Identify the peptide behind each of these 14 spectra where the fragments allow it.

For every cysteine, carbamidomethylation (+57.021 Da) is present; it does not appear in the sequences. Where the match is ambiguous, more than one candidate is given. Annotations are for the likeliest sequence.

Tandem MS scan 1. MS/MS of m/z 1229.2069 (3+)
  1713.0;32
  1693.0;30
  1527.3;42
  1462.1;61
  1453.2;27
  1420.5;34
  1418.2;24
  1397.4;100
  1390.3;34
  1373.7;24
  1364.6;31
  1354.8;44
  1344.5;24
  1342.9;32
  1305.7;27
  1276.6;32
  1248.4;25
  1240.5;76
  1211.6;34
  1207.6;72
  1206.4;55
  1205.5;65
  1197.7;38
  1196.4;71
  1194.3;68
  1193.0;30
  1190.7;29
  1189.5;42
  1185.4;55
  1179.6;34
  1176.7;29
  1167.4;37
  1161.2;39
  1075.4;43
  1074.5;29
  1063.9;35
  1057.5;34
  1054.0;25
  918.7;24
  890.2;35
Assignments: 1054.0 y19++; 1248.4 y23++; 1276.6 y24++; 1075.4 b23++; 1196.4 b25++; 1390.3 b28++
Top hit: ESVETVGTASDGGAGMESQIATANQEEESTAQTDQR isolated at M+1 (0.60); or anything else (0.40)

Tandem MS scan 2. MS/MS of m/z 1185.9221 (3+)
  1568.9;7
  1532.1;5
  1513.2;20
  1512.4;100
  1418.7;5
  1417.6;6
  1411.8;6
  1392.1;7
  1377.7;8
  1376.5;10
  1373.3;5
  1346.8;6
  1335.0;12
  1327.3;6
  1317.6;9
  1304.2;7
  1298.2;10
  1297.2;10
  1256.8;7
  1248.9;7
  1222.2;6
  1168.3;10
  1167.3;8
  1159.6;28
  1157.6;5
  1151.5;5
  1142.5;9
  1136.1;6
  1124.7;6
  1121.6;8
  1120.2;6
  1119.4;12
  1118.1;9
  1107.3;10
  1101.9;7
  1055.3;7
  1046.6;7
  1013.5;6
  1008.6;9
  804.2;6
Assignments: 1055.3 y10; 1317.6 y12; 1376.5 y26++; 804.2 b7; 1142.5 b11; 1119.4 b21++
Top hit: AELFEDVGPALQQIVEEGVNVYVYSSGSVEAQK isolated at M+1 (0.55); or anything else (0.45)

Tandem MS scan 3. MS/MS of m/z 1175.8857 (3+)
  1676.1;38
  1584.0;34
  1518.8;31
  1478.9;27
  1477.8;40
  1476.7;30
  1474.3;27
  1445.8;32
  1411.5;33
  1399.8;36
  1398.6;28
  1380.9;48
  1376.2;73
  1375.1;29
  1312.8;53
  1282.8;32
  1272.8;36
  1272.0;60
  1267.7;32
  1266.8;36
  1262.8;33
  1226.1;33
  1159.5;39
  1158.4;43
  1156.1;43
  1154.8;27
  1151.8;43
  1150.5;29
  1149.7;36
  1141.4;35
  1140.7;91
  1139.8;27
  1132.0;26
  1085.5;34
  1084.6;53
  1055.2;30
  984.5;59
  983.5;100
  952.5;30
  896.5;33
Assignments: 896.5 y7; 983.5 y8; 1084.6 y9; 1312.8 y11; 1399.8 y12; 1139.8 y19++; 1272.0 b23++; 1380.9 b25++; 1676.1 b30++; 984.5 y8 iso1; 1085.5 y9 iso1
Top hit: GLATFSLTEDVLKDEYDDLSDLTSMQM(+15.99)ESVR isolated at M+1 (0.55); or GLATFSLTEDVLKDEYDDLSDLTSM(+15.99)QMESVR isolated at M+1 (0.35)
The doubt is over which residue is modified.

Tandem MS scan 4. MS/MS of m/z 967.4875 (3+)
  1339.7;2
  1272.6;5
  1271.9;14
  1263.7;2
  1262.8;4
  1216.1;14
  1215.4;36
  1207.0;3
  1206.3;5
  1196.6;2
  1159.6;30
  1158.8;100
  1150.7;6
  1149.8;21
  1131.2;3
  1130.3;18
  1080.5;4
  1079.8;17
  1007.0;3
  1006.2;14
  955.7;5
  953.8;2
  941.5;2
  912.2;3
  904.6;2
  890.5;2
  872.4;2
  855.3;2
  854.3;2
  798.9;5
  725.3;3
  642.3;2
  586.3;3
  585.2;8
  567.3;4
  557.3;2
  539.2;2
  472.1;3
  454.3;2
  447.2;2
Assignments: 447.2 y3; 1339.7 y10; 798.9 y13++; 912.2 y15++; 1006.2 y17++; 1079.8 y18++; 1130.3 y19++; 1158.8 y20++; 1215.4 y21++; 1271.9 y22++; 472.1 b5; 585.2 b6; 642.3 b7; 890.5 b9; 1149.8 y20-H2O++; 1206.3 y21-H2O++; 1262.8 y22-H2O++; 454.3 b5-H2O; 567.3 b6-H2O; 872.4 b9-H2O; 586.3 b6 iso1
Top hit: GDGQ(+0.98)LLGTFSTLIGSLNTSYQLWYHK (0.80); or anything else (0.20)

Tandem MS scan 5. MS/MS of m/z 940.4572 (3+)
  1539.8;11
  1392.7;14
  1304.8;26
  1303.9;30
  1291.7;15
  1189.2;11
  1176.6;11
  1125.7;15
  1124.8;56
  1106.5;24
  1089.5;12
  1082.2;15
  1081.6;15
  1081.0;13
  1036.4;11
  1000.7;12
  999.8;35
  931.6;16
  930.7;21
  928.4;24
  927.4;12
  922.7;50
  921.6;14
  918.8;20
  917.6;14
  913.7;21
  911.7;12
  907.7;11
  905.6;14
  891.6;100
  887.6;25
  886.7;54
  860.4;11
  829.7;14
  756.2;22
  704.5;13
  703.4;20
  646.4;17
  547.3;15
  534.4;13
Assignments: 646.4 y6; 922.7 y8; 1106.5 y10; 756.2 y14++; 829.7 y15++; 886.7 y16++; 999.8 y18++; 1081.6 y19++; 1124.8 y20++; 1303.9 y23++; 907.7 y24+++; 1089.5 y10-NH3; 1291.7 b11-H2O
Top hit: VLDNESYLLN(+0.98)M(+15.99)PHGLPSFETIEAGR (0.45); or VLDN(+0.98)ESYLLNM(+15.99)PHGLPSFETIEAGR (0.35); or VLDNESYLLNM(+15.99)PHGLPSFETIEAGR isolated at M+1 (0.10); or anything else (0.10)

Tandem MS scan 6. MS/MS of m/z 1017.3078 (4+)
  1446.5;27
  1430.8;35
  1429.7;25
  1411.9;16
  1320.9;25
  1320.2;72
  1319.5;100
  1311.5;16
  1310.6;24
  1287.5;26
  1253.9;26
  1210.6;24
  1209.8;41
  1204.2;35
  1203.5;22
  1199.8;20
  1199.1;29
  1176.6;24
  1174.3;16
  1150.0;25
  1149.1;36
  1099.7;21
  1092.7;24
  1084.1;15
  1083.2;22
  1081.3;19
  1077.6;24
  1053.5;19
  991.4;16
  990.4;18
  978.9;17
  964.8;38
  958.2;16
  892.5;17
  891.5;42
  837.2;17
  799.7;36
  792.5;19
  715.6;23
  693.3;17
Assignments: 693.3 y6; 792.5 y7; 891.5 y8; 990.4 y9; 1077.6 y10; 1176.6 y11; 1429.7 y14; 715.6 y14++; 958.2 b18++; 1149.1 b22++; 1199.1 b23++; 1319.5 b25++; 1209.8 y35+++ or b12-H2O; 892.5 y8 iso1
Top hit: QVNVPTIN(+0.98)GVFGILPQHVPTLAVLQPGVVSVVVNDSETK (0.60); or QVN(+0.98)VPTINGVFGILPQHVPTLAVLQPGVVSVVVNDSETK (0.15); or Q(+0.98)VNVPTINGVFGILPQHVPTLAVLQPGVVSVVVNDSETK (0.05); or QVNVPTINGVFGILPQ(+0.98)HVPTLAVLQPGVVSVVVNDSETK (0.05); or anything else (0.15)
The doubt is over which residue is modified.

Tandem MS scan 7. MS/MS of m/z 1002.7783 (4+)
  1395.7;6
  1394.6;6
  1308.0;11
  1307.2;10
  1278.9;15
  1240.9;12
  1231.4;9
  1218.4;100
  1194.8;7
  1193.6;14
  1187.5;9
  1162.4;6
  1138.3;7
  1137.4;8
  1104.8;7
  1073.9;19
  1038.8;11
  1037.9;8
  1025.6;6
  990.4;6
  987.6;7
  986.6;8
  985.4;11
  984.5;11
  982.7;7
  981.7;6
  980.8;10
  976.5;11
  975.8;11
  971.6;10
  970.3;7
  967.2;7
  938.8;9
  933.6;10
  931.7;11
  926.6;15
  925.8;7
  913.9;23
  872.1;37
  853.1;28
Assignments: 925.8 y8; 1038.8 y9; 980.8 y18++; 1073.9 y20++; 1278.9 y24++; 1307.2 y25++; 872.1 y25+++; 926.6 y26+++; 933.6 b9; 1394.6 b13; 967.2 b19++; 853.1 y24+++ or y15++; 1395.7 b13 iso1
Top hit: DGPCPPPLVQGLYGPGQQADPSATLSDHLLLAVLQLLR isolated at M+1 (0.30); or DGPCPPPLVQ(+0.98)GLYGPGQQADPSATLSDHLLLAVLQLLR (0.20); or DGPCPPPLVQGLYGPGQQ(+0.98)ADPSATLSDHLLLAVLQLLR (0.10); or DGPCPPPLVQGLYGPGQQADPSATLSDHLLLAVLQ(+0.98)LLR (0.10); or anything else (0.30)

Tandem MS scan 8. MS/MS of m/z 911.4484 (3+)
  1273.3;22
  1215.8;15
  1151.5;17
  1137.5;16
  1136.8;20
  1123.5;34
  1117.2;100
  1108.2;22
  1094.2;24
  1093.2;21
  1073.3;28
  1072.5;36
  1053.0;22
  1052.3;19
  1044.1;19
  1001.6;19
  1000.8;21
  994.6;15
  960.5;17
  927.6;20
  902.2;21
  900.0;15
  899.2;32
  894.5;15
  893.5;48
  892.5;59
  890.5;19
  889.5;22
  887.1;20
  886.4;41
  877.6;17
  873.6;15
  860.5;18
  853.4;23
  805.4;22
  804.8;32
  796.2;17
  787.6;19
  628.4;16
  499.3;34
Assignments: 499.3 y4; 628.4 y5; 889.5 y7; 960.5 y8; 1123.5 y9; 1108.2 y19++; 805.4 b14++; 887.1 b15++; 1053.0 b18++; 1215.8 b21++; 1044.1 y18++ or b18-H2O++
Top hit: ELFQQHVEALEGN(+0.98)IYANFEPVQR (0.55); or ELFQQ(+0.98)HVEALEGNIYANFEPVQR (0.15); or ELFQ(+0.98)QHVEALEGNIYANFEPVQR (0.05); or anything else (0.25)
The doubt is over which residue is modified.

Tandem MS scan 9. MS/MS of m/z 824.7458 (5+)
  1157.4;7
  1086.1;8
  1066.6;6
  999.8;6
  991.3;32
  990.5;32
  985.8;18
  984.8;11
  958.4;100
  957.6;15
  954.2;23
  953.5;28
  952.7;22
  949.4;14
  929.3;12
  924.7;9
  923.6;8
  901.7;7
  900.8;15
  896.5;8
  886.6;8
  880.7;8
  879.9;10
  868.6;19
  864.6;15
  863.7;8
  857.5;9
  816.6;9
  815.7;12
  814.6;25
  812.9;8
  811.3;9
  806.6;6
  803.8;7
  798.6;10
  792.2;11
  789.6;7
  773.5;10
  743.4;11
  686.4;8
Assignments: 857.5 y6; 957.6 y15++; 879.9 y21+++; 990.5 y24+++; 1157.4 y29+++
Top hit: YQDNEDTGNINSMTSNHHFNGFFFDDTIHYYCSK isolated at M+1 (0.55); or YQDNEDTGNINSMTSNHHFN(+0.98)GFFFDDTIHYYCSK (0.15); or anything else (0.30)
Deamidation and a 13C precursor both add about 1 Da.

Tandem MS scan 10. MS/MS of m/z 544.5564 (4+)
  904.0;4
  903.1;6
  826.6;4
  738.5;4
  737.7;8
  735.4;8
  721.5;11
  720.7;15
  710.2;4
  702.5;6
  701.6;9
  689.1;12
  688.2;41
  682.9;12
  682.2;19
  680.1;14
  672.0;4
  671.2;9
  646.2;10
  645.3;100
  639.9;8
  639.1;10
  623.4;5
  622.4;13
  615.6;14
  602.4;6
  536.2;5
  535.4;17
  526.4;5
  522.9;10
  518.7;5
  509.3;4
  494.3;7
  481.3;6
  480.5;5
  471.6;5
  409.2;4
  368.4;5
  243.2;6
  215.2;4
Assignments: 494.3 y4; 622.4 y5; 735.4 y6; 368.4 y6++; 522.9 y9++; 615.6 y11++; 680.1 y12++; 737.7 y13++; 903.1 y16++; 645.3 y17+++; 688.2 y18+++; 243.2 b2; 702.5 b6; 409.2 b7++; 215.2 a2; 623.4 y5 iso1
Top hit: LEKPFSN(+0.98)EGKPLVIQFTVK (0.95)

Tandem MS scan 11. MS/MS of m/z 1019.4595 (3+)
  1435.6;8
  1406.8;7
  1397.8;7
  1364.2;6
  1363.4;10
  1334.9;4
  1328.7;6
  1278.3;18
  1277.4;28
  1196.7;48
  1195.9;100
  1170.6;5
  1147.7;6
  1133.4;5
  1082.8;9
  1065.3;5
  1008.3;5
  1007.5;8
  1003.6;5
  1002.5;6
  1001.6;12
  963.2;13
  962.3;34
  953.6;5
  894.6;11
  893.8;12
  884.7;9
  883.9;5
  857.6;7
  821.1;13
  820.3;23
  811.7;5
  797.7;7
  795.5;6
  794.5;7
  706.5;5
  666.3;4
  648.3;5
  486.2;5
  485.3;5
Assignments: 1170.6 y9; 706.5 y11++; 962.3 y16++; 1082.8 y18++; 1147.7 y19++; 1195.9 y20++; 1277.4 y21++; 1363.4 y23++; 1435.6 y25++; 666.3 b6; 1133.4 b20++; 485.3 b5-H2O; 648.3 b6-H2O
Top hit: WGSGDYPEIQ(+0.98)PIGEDLKSEYEVWDDK (0.50); or WGSGDYPEIQPIGEDLKSEYEVWDDK isolated at M+1 (0.05); or anything else (0.45)
Deamidation and a 13C precursor both add about 1 Da.

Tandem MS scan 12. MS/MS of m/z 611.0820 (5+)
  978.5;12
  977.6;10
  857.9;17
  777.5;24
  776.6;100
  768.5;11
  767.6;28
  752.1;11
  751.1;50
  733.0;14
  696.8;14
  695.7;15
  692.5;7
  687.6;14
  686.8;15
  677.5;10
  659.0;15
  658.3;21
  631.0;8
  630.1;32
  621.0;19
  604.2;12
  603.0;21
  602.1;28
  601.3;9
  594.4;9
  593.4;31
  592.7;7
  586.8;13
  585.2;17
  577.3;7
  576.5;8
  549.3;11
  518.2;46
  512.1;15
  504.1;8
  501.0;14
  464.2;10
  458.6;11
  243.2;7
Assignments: 677.5 y12++; 776.6 y14++; 518.2 y14+++; 692.5 b6; 630.1 b12++; 658.3 b13++; 686.8 b14++; 458.6 b14+++; 751.1 b15++; 978.5 y8-H2O; 767.6 y14-H2O++; 592.7 y17-H2O+++
Top hit: HIVINN(+0.98)GAHDSVGGQPTDAGNHEDFSFSK (0.75); or anything else (0.25)

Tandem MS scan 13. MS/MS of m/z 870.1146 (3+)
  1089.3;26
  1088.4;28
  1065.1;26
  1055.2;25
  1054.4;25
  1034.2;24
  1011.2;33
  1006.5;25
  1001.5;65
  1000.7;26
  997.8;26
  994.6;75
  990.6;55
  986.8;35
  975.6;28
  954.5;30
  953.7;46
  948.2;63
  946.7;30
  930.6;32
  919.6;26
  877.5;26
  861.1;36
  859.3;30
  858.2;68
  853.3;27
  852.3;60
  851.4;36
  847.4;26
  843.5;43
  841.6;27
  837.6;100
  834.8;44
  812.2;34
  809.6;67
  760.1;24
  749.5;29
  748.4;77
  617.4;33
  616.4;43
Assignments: 748.4 y6; 877.5 y7; 990.6 y8; 994.6 y17++; 919.6 b8; 760.1 b13++; 809.6 b14++; 930.6 b16++; 749.5 y6 iso1
Top hit: EVMFLGEIEEILDVIEPTQFQK isolated at M+1 (0.90)

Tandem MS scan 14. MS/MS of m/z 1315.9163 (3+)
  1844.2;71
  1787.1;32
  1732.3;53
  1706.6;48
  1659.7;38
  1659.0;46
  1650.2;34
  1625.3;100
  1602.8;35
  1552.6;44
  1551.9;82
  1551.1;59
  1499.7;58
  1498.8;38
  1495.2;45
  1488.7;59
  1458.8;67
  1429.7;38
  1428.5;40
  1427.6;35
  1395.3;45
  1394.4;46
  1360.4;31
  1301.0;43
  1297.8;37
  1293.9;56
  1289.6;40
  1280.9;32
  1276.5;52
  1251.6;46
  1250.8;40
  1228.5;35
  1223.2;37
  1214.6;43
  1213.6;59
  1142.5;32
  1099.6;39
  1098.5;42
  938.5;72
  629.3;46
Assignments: 629.3 y4; 938.5 y7; 1098.5 y8; 1213.6 y9; 1427.6 y11; 1498.8 y12; 1458.8 y27++; 1551.9 y29++; 1625.3 y30++; 1787.1 y32++; 1228.5 b11; 1552.6 b29++; 1659.0 b31++; 1732.3 b32++; 1214.6 y9 iso1
Top hit: CVICYFGEGAASEGDAHAAFN(+0.98)FAATLDCPVIFFCR isolated at M+1 (0.80); or CVICYFGEGAASEGDAHAAFNFAATLDCPVIFFCR isolated at M+2 (0.10)
Deamidation and a 13C precursor both add about 1 Da.

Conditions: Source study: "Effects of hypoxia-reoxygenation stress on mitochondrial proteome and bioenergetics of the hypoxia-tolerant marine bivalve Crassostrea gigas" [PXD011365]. The sample analysed here came from Magallana gigas. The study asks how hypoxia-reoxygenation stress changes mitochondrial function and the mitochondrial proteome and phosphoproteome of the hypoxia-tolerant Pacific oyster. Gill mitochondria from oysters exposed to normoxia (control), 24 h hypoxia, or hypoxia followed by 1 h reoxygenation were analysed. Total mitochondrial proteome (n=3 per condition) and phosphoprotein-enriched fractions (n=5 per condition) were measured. Cleaved with trypsin. Fragments were measured at unit resolution, so match them within 0.5 m/z.